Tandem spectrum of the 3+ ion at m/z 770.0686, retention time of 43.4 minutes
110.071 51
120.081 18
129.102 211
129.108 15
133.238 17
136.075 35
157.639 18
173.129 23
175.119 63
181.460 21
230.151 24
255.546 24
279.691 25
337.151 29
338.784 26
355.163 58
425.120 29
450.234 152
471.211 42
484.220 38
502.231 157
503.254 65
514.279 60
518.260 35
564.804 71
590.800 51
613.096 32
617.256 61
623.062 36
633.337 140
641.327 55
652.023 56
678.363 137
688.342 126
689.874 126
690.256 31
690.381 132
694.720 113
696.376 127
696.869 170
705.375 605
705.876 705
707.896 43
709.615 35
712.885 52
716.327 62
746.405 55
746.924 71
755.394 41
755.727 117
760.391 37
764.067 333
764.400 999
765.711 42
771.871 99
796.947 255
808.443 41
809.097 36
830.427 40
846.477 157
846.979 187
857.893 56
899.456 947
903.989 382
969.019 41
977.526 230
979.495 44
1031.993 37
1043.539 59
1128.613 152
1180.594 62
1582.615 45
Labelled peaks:
175.119,y1
503.254,y4
899.456,y8
450.234,y8^2
514.279,y9^2
1128.613,y10
564.804,y10^2
633.337,y11^2
689.874,y12^2
746.405,y13^2
796.947,y14^2
846.477,y15^2
903.989,y16^2
977.526,y17^2
694.720,y18^3
355.163,b3
502.231,b4
617.256,b5
716.327,b6
1043.539,b9
1180.594,b10
590.800,b10^2
641.327,b11^2
705.375,b12^2
969.019,y17-NH3^2
337.151,b3-H2O
484.220,b4-H2O
696.376,b12-H2O^2
696.869,b12-NH3^2
764.067,precursor-H2O^3
764.400,precursor-NH3^3
230.151,internal TK
110.071,Imm-H
120.081,Imm-F
690.381,y12^2+i
705.876,b12^2+i
846.979,y15^2+i
Best match: [-17.0265]-QDKFDVTLLHTKPEVAAQER
Certainty: very high
Molecular formula: C102H162N28O33
Monoisotopic mass: 2307.1859 Da
Error: -0.8 ppm
Backbone bonds with an ion: 13 of 19
Protein's organism: Homo sapiens
Precursor neutral mass: 2307.184 Da
Stretches of unproven order: Q1-D2, P13-A16, A17-E19

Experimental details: Sample source (organism): Homo sapiens. MS/MS fragmentation: HCD.